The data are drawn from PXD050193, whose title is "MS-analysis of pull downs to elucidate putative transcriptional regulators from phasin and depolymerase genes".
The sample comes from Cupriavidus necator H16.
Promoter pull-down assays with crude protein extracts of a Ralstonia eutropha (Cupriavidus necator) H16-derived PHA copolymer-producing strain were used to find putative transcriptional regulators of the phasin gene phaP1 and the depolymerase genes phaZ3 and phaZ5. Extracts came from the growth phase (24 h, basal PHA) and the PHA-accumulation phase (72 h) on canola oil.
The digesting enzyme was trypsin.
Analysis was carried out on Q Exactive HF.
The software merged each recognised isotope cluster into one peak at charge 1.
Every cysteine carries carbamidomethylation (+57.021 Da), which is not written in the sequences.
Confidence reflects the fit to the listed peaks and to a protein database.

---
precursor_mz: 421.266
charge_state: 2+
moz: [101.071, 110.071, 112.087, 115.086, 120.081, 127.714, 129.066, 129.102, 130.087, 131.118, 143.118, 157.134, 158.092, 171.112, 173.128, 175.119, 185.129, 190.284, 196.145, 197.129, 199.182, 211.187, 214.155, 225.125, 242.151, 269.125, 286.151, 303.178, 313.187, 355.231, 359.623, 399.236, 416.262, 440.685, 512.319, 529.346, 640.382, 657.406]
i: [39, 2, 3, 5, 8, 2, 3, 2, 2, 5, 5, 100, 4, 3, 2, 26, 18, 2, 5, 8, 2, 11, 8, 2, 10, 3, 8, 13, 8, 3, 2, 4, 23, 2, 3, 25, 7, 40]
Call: AIQILQR - 99%
Modifications: none | Formula: C37H68N12O10 | Bonds covered: 5 of 6 | Measured neutral mass: 840.517 Da | Order not shown by the fragments: A1-I2
Interpreted peaks:
175.119,y1+
303.178,y2+
416.262,y3+
529.346,y4+
657.406,y5+
185.129,b2+
313.187,b3+
158.092,y1-NH3+
286.151,y2-NH3+
399.236,y3-NH3+
512.319,y4-NH3+
640.382,y5-NH3+
157.134,a2+
214.155,internal IQ-CO
242.151,internal IQ
355.231,internal IQI
101.071,Q immonium
112.087,R-NH3 immonium